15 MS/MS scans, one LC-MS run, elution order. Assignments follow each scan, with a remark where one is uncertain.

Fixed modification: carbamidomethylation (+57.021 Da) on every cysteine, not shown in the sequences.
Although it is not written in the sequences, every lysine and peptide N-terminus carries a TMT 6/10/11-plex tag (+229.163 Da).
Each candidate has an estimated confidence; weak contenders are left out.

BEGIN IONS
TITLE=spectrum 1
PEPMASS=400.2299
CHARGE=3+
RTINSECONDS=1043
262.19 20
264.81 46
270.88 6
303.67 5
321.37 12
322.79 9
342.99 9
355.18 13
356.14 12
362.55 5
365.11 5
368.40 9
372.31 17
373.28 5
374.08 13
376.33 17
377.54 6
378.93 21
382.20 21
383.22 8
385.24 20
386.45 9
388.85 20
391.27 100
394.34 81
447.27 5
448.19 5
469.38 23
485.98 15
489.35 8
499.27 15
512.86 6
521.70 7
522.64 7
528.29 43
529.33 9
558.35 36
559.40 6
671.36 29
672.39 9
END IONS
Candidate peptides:
#1 LSQLHESR (confidence 99%)
PTMs: only the fixed ones; Mass error: +0.8 ppm
Peaks accounted for: 262.19 y2, 264.81 y4^2, 321.37 y5^2, 385.24 y6^2, 391.27 y3, 394.34 prec-18^3, 469.38 b6^2, 512.86 b7^2, 528.29 y4, 529.33 y4+i, 558.35 b3, 559.40 b3+i, 671.36 b4, 672.39 b4+i

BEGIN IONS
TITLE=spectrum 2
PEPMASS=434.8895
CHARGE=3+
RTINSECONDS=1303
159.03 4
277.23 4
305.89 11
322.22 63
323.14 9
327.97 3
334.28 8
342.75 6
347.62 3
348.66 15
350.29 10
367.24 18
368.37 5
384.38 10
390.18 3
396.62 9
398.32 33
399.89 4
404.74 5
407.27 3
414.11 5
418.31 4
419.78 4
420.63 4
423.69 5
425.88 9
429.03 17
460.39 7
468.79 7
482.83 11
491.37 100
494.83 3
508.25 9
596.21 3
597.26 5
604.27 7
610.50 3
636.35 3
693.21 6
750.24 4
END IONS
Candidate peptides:
#1 HWGGQADFR (confidence 99%)
PTMs: only the fixed ones; Mass error: -0.1 ppm
Peaks accounted for: 159.03 W immonium, 277.23 b2^2, 305.89 b3^2, 322.22 y2, 334.28 b4^2, 367.24 b1, 368.37 b1+i, 398.32 b5^2, 429.03 prec-18^3, 468.79 y8^2, 491.37 b7^2, 508.25 y4, 610.50 b3, 636.35 y5, 693.21 y6, 750.24 y7

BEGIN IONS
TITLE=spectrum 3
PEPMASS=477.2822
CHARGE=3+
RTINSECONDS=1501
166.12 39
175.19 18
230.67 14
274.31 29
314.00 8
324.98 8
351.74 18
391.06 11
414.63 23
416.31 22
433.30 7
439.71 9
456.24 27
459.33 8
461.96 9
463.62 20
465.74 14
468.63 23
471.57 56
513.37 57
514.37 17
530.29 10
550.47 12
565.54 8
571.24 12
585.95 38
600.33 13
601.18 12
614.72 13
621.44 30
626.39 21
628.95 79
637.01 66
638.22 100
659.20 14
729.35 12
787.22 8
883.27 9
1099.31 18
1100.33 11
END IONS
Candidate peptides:
#1 ALVIQESERR (confidence 99%)
PTMs: only the fixed ones; Mass error: -0.3 ppm
Peaks accounted for: 166.12 y2^2, 175.19 y1, 230.67 y3^2, 274.31 y4^2, 433.30 b6-18^2, 459.33 y7^2, 471.57 prec-18^3, 513.37 b3, 514.37 b3+i, 530.29 y4-17, 550.47 b8^2, 565.54 y9^2, 626.39 b4, 787.22 y6-17

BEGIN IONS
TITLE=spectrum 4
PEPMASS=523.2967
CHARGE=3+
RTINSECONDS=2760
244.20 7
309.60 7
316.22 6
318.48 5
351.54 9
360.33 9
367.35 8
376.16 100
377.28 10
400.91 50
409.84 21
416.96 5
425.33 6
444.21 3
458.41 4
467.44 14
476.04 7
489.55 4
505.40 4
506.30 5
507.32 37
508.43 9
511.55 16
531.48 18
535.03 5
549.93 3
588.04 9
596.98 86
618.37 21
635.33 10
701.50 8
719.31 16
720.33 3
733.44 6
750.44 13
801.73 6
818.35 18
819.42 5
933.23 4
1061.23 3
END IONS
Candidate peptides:
#1 SSTITVDQMK (confidence 99%)
PTMs: only the fixed ones; Mass error: -0.6 ppm
Peaks accounted for: 360.33 b5^2, 376.16 y1 or a2, 400.91 b6-18^2, 409.84 b6^2, 425.33 y5^2, 458.41 b7-18^2, 467.44 b7^2, 476.04 y6^2, 505.40 b3, 507.32 y2, 508.43 y2+i, 531.48 b8^2, 588.04 b9-18^2, 596.98 b9^2, 618.37 b4, 635.33 y3, 701.50 b5-18, 719.31 b5, 720.33 b5+i, 733.44 y4-17, 750.44 y4, 818.35 b6, 819.42 b6+i

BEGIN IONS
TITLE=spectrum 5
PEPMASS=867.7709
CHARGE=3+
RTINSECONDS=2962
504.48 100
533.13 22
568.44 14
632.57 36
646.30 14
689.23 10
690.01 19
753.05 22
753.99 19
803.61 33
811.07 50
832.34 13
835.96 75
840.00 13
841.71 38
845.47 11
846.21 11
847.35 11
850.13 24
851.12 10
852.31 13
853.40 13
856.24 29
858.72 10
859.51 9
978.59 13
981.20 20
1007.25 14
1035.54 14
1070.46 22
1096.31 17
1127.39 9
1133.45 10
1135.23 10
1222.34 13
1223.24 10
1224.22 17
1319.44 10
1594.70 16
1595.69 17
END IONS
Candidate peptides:
#1 KSSMDGAQNQDDGYLALSSR (confidence 99%)
PTMs: only the fixed ones; Mass error: +0.1 ppm
Peaks accounted for: 504.48 b5^2, 533.13 y5, 568.44 b7^2, 632.57 b8^2, 646.30 y6 or a2, 689.23 b9^2, 753.05 b10^2, 811.07 b11^2, 846.21 y16-18^2, 978.59 b14^2, 981.20 y9, 1007.25 b5, 1070.46 b16^2, 1096.31 y10, 1127.39 b17^2, 1224.22 y11, 1594.70 y15, 1595.69 y15+i

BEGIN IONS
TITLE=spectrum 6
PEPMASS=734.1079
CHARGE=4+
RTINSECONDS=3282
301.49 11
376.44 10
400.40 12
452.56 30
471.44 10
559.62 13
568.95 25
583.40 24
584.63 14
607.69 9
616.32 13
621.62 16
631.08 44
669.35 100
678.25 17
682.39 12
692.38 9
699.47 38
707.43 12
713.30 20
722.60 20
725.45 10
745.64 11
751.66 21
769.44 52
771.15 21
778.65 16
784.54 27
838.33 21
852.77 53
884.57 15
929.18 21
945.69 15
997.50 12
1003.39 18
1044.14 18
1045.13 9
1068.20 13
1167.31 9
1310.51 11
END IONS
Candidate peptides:
#1 RQPKPSSDEGYWDCSVCTFR (confidence 90%)
PTMs: only the fixed ones; Mass error: +0.8 ppm
Peaks accounted for: 568.95 b11^3, 583.40 y4 or a3, 631.08 b12^3, 669.35 b13^3, 682.39 y5, 722.60 b14^3, 751.66 b15^3, 769.44 y6, 771.15 b10^2, 784.54 b16^3, 852.77 b11^2, 929.18 y7, 945.69 b12^2, 1003.39 b13^2, 1044.14 y8, 1045.13 y8+i

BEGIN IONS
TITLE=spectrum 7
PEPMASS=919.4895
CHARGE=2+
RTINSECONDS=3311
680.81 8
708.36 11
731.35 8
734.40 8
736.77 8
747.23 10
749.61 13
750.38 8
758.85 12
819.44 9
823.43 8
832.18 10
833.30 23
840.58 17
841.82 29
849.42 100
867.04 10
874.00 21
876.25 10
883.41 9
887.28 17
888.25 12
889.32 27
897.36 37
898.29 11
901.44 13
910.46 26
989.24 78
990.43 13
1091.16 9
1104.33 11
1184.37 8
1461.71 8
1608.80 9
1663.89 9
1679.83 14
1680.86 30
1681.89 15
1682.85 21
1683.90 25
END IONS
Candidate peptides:
#1 FKDTAYCATFR (confidence 99%)
PTMs: only the fixed ones; Mass error: +2.5 ppm
Peaks accounted for: 708.36 b8^2, 731.35 y10^2, 734.40 b2, 758.85 b9^2, 832.18 b3-17 or b10^2, 849.42 b3, 910.46 prec-18^2, 989.24 y8, 990.43 y8+i, 1104.33 y9, 1184.37 b6, 1461.71 y10, 1663.89 b10

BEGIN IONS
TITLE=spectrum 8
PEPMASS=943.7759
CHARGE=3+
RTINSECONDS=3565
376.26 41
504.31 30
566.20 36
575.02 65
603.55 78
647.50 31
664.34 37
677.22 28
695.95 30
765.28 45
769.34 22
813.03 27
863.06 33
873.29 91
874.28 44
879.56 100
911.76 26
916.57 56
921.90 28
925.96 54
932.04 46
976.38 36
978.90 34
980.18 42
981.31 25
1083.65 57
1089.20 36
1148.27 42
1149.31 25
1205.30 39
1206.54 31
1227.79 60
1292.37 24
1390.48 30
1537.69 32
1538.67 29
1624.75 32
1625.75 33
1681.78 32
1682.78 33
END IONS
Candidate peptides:
#1 EACSPVSEGDEFSGPATNTCGAK (confidence 99%)
PTMs: only the fixed ones; Mass error: +2.1 ppm
Peaks accounted for: 376.26 y1, 504.31 y3, 664.34 y4, 677.22 b4, 695.95 b11^2, 765.28 y5, 769.34 b12^2, 813.03 b13^2, 873.29 b6, 874.28 b6+i, 879.56 y6, 916.57 b16-18^2, 976.38 b17^2, 978.90 y17^2, 980.18 y7, 981.31 y7+i, 1083.65 b19^2, 1089.20 b8, 1148.27 y9, 1149.31 y9+i, 1205.30 y10, 1227.79 b22^2, 1292.37 y11, 1390.48 b11, 1537.69 b12, 1538.67 b12+i, 1624.75 b13, 1625.75 b13+i, 1681.78 b14, 1682.78 b14+i

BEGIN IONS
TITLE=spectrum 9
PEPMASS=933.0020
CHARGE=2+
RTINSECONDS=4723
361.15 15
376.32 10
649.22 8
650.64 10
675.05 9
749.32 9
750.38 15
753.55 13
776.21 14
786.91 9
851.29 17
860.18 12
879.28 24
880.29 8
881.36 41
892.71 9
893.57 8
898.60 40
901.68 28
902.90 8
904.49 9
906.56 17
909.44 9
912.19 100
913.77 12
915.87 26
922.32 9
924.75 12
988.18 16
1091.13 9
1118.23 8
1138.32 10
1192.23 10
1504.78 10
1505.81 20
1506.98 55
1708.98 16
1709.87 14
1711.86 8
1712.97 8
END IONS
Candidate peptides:
#1 MPAAETTGEVCLK (confidence 90%)
PTMs: only the fixed ones; Mass error: +2.9 ppm
Peaks accounted for: 361.15 b1, 376.32 y1, 649.22 y3, 1504.78 y12

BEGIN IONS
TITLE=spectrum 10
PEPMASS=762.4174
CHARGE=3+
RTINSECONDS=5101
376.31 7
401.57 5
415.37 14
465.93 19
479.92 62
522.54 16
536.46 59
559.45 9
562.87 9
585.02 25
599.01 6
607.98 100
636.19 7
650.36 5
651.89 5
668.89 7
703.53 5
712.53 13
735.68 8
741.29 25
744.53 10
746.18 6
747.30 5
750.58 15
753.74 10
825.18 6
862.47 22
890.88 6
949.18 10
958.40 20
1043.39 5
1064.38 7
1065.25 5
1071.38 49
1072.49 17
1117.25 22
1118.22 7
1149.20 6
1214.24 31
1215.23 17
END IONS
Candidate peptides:
#1 KLEEIPPASPEMAQMR (confidence 99%)
PTMs: only the fixed ones; Mass error: -0.9 ppm
Peaks accounted for: 415.37 b3^2, 465.93 y8-18^2, 479.92 b4^2, 536.46 b5^2, 559.45 y10^2, 585.02 b6^2, 607.98 y11^2, 636.19 y5, 668.89 b8^2, 712.53 b9^2, 825.18 b11^2, 862.47 y7, 890.88 b12^2, 949.18 y8, 958.40 b4, 1043.39 a5, 1071.38 b5, 1072.49 b5+i, 1117.25 y10, 1118.22 y10+i, 1214.24 y11, 1215.23 y11+i

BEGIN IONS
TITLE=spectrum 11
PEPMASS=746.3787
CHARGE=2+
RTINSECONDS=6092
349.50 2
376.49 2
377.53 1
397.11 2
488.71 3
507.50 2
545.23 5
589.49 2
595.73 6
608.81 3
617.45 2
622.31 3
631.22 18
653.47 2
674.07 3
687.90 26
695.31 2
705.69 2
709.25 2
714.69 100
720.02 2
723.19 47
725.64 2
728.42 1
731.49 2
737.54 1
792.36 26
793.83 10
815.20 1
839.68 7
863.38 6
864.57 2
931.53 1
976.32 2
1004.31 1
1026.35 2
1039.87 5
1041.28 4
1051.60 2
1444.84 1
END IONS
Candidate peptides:
#1 FM[+15.9949]EPYIFGSR (confidence 90%)
PTMs: oxidation on M2; Mass error: -0.2 ppm
Peaks accounted for: 839.68 y7

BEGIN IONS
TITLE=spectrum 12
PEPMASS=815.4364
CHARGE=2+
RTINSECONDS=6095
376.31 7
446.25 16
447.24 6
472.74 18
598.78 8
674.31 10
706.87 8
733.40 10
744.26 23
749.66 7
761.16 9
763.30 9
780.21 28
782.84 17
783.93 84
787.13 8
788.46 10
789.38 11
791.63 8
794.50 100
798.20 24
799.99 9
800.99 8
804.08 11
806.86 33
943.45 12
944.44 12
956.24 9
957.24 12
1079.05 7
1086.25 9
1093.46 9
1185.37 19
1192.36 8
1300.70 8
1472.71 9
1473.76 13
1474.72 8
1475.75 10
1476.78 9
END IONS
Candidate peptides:
#1 TDVEGTLFVYTR (confidence 60%)
#2 none of these (confidence 40%)
Peaks accounted for: 446.25 b2, 447.24 b2+i, 674.31 b4, 798.20 y6, 806.86 prec-18^2, 956.24 y8

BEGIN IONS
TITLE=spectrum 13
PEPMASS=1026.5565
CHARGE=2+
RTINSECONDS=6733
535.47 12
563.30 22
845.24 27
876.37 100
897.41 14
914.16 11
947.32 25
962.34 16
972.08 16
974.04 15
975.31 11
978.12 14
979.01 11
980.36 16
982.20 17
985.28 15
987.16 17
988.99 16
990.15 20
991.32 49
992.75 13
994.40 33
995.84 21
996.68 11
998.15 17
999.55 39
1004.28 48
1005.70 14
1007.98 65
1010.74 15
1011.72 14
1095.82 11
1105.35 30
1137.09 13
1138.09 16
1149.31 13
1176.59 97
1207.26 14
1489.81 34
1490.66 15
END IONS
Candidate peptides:
#1 EGFPTDAPYPTTLGK (confidence 90%)
PTMs: only the fixed ones; Mass error: +0.2 ppm
Peaks accounted for: 563.30 b3, 845.24 y6, 876.37 b6, 947.32 b7, 1105.35 y8, 1176.59 y9, 1207.26 b9, 1489.81 y12, 1490.66 y12+i

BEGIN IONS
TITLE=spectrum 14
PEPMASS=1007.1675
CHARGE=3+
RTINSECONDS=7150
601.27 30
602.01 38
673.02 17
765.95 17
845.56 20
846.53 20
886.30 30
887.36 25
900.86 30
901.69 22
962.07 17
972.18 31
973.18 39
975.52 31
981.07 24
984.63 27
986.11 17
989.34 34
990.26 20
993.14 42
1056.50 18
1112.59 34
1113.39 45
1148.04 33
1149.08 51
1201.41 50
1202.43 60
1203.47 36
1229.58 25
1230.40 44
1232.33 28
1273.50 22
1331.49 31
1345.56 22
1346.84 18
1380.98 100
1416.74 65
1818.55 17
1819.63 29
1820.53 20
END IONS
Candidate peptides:
#1 IDEDGENTQIEDTEPMSPVLNSK (confidence 60%)
#2 none of these (confidence 40%)
Peaks accounted for: 601.27 y9^2, 845.56 b13^2, 886.30 y6, 900.86 b14-18^2, 973.18 y7, 1201.41 y9, 1818.55 b14

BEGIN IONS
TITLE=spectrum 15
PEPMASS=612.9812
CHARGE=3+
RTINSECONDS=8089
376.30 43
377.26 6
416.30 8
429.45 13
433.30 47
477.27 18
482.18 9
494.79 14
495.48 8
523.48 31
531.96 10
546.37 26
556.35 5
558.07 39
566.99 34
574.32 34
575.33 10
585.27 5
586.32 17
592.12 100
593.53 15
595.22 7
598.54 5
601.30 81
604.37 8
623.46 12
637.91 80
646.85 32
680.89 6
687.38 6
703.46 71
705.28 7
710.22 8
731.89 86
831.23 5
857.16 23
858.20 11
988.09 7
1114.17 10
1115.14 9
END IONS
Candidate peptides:
#1 DM[+15.9949]FAFMGSLDTK (confidence 98%)
PTMs: oxidation on M2; Mass error: +0.8 ppm
Peaks accounted for: 376.30 y1, 377.26 y1+i, 416.30 y6-18^2, 477.27 y2, 482.18 y7-17^2 or y7-18^2, 494.79 b6^2, 523.48 b7^2, 566.99 b8^2, 592.12 y3, 623.46 b9^2, 680.89 b10^2, 687.38 y4-18, 705.28 y4, 710.22 b4, 857.16 b5, 858.20 b5+i, 988.09 b6

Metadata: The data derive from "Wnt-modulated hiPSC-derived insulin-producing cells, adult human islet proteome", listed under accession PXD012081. The sample was taken from Homo sapiens. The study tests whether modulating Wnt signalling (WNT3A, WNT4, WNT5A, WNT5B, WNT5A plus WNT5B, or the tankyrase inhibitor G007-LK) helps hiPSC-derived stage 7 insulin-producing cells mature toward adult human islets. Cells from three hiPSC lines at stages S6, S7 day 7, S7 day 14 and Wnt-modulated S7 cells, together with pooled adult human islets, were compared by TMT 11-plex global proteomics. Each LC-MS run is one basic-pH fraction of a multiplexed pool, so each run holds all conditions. Conditions of this sample: run type: fraction series; material: hiPSC-derived pancreatic endocrine cells and adult pancreatic islets (mixed in TMT pool); extract: basic pH reversed-phase peptide fraction. The proteins were cleaved with trypsin. Mass spectrometer: Orbitrap Fusion. Fragmentation method: CID. Fragment masses are of low resolution, good to about 0.5 m/z.